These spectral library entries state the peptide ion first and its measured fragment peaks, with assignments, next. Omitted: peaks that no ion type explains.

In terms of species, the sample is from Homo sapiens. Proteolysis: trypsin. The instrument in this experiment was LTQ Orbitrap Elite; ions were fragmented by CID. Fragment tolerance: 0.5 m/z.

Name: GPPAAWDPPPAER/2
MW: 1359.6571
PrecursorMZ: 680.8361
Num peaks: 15
323.15 3 b4
366.16 3 a5
394.15 10 b5
580.17 18 b6
581.31 5 b6 iso1
595.23 15 y11-H2O²⁺ or y11-NH3²⁺
666.34 100 y6
667.33 28 y6 iso1
695.24 26 b7
696.40 8 b7 iso1
781.28 10 y7
967.41 7 y8
968.60 3 y8 iso1
1206.54 5 y11
1207.66 4 y11 iso1
Match probability: 99%